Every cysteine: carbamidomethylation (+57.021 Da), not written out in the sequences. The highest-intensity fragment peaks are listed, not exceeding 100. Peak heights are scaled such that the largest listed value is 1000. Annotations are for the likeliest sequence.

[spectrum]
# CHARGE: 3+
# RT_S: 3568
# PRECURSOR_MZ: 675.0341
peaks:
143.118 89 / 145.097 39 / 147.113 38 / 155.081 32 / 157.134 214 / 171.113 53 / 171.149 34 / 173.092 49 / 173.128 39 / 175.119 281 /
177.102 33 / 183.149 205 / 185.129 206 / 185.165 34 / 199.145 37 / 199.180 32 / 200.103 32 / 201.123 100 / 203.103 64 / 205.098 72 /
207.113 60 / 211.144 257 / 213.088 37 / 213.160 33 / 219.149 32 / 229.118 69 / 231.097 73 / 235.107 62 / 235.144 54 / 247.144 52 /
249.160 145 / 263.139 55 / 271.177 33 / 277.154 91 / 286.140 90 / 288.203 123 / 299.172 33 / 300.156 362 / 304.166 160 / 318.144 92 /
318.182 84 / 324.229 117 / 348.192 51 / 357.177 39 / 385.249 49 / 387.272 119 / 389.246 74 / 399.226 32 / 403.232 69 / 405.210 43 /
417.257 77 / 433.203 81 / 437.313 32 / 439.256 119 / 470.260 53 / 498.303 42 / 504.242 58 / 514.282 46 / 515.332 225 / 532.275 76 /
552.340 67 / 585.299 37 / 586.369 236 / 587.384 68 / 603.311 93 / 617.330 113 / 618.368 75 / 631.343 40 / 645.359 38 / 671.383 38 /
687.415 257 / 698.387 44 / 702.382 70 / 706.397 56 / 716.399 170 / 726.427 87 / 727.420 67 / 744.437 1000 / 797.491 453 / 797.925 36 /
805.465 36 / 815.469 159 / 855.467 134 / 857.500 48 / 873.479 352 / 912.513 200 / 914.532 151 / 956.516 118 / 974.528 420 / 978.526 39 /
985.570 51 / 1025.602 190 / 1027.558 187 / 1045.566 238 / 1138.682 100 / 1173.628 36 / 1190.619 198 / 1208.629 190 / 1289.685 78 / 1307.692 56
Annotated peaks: 175.119 = y1 +R, 288.203 = y2 +L, 387.272 = y3 +V, 515.332 = y4 +Q, 586.369 = y5 +A, 687.415 = y6 +T, 744.437 = y7 +G, 873.479 = y8 +E, 974.528 = y9 +T, 1045.566 = y10 +A, 1208.629 = y11 +Y, 1307.692 = y12 +V, 185.129 = b2 +LA, 300.156 = b3 +D, 470.260 = b5 +LG, 617.330 = b6 +F, 716.399 = b7 +V, 815.469 = b8 +V, 978.526 = b9 +Y, 271.177 = y2-NH3, 498.303 = y4-NH3, 726.427 = y7-H2O, 855.467 = y8-H2O, 956.516 = y9-H2O, 1027.558 = y10-H2O, 514.282 = y10-H2O++, 1190.619 = y11-H2O, 1289.685 = y12-H2O, 698.387 = b7-H2O, 157.134 = a2, 143.118 = internal-LG-CO, 145.097 = internal-AT-CO, 155.081 = internal-AT-H2O, 171.113 = internal-LG, 171.149 = internal-VV-CO, 173.092 = internal-AT, 177.102 = internal-GF-CO, 185.165 = internal-VL-CO, 199.145 = internal-VV, 200.103 = internal-AQ, 201.123 = internal-DL-CO, 203.103 = internal-TE-CO, 205.098 = internal-GF, 207.113 = internal-YA-CO, 213.088 = internal-TE-H2O, 213.160 = internal-VL, 219.149 = internal-FV-CO, 229.118 = internal-DL, 231.097 = internal-TE, 235.107 = internal-YA, 235.144 = internal-VY-CO, 247.144 = internal-FV, 263.139 = internal-VY, 286.140 = internal-DLG, 299.172 = internal-AQV, 304.166 = internal-GFV, 318.182 = internal-LGF, 357.177 = internal-ADLG, 403.232 = internal-GFVV
Leading candidate: LADLGFVVYATEGTAQVLR, 99%
PTMs: none | Backbone bonds with an ion: 16 of 18 | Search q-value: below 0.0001 | Measured neutral mass: 2022.080 Da
Likely co-fragmented peptide: LPILDPAVLLER, charge 2, m/z 674.91; its peaks: 211.144 = b2, 324.229 = b3, 437.313 = b4, 552.340 = b5, 797.491 = y7, 912.513 = y8, 1025.602 = y9, 1138.682 = y10

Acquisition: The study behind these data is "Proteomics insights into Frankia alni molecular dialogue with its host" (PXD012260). This sample is of Frankia alni ACN14a origin. Conditions of this sample: strain: ACN14a. The protein sample was treated with trypsin for digestion. Acquisition instrument: Q Exactive.